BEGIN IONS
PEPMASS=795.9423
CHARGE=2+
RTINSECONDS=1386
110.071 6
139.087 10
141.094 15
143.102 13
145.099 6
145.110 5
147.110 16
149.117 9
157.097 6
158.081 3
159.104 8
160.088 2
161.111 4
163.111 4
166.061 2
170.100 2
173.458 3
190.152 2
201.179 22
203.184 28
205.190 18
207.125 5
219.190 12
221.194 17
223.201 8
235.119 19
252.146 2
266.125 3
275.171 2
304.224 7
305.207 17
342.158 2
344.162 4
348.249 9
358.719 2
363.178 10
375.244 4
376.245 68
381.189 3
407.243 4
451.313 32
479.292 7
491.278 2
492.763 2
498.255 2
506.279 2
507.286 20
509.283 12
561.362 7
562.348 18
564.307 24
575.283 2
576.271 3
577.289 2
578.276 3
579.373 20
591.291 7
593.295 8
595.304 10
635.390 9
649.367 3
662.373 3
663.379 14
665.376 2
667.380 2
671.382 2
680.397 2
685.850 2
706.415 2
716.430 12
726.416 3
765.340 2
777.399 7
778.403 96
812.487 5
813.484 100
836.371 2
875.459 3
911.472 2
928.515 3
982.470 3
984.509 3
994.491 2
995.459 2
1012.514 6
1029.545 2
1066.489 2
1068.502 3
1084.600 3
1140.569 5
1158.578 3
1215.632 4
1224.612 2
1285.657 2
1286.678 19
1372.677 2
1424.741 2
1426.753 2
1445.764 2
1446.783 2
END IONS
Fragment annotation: 110.071 is immonium H; 157.097 is internal GV; 207.125 is internal PH-CO; 235.119 is internal PH; 266.125 is internal HQ; 348.249 is a1; 363.178 is internal PHQ; 376.245 is b1; 407.243 is y4(2+); 451.313 is y1; 479.292 is a2; 507.286 is b2; 561.362 is y2-H2O; 562.348 is y2-NH3; 564.307 is b3; 579.373 is y2; 663.379 is b4; 716.430 is y3; 778.403 is b5; 813.484 is y4; 875.459 is b6; 911.472 is y5-NH3; 928.515 is y5; 994.491 is b7-H2O; 1012.514 is b7; 1084.600 is y7; 1140.569 is b8; 1215.632 is y8
Top hit: (itraq8)-AMGVDPHQK(itraq8) [secure]
Elemental formula: C55[13C]14H115N19[15N]2O19S
Calculated monoisotopic mass: 1589.8809 Da
Precursor mass error: -6.8 ppm
Protein match: Myozenin-1 (MYOZ1, Q4PS85)
Position in protein: 190-198
Protein's organism: Sus scrofa
Measured neutral mass: 1589.870 Da

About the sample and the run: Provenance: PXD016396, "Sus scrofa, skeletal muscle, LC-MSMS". The sample comes from Sus scrofa domesticus. Recorded for this sample: run type: fraction series; strain: Duroc x Landrace x Large White crossbred; material: longissimus dorsi skeletal muscle; multiplexed diets: control (1.31% lysine), lysine deficiency (0.83% lysine), lysine rescue, pooled reference; fraction: 10. Proteolysis: trypsin. Fragmentation was carried out by HCD, with Orbitrap Fusion as the instrument.